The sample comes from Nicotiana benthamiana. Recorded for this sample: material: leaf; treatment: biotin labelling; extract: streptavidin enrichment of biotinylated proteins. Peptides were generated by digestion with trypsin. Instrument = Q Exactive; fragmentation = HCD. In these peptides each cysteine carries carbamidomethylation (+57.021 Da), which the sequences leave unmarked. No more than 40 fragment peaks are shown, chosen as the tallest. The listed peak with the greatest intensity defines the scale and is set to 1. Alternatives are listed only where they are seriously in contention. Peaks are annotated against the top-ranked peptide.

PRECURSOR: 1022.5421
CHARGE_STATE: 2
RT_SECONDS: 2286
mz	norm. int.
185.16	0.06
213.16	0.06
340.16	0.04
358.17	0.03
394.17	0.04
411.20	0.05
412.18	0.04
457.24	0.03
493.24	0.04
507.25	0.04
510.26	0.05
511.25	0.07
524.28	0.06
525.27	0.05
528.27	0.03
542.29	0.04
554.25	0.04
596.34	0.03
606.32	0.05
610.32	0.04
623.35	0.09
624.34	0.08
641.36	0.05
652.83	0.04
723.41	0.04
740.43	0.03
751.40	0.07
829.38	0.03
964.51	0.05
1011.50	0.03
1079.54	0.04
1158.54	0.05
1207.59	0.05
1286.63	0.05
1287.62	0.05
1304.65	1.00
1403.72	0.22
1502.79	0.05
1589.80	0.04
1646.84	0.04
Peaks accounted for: 751.40 y6; 964.51 y8 +NV; 1079.54 y9 +D; 1207.59 y11 +GA; 1304.65 y12 +P; 652.83 y12 2+; 1403.72 y13 +V; 1502.79 y14 +V; 1589.80 y15 +S; 1646.84 y16 +G; 213.16 b2 +VI; 542.29 b6; 641.36 b7 +V; 740.43 b8 +V; 1286.63 y12-H2O; 1287.62 y12-NH3; 524.28 b6-H2O; 525.27 b6-NH3; 623.35 b7-H2O; 624.34 b7-NH3; 185.16 a2; 358.17 int NGSV; 554.25 int PGADNV
Candidate: VIANGSVVPGADNVFQSLEK
Confidence: 0.99
Competing matches: none found
PTMs: none
Elemental formula: C90H146N24O30
Monoisotopic mass: 2043.0637 Da
Mass error: +2.9 ppm
Share of listed intensity explained: 77%
Cleavages seen: 10 of 19
Order taken from the database: V1-I2, A3-N4, G10-A11, N13-V14, F15-K20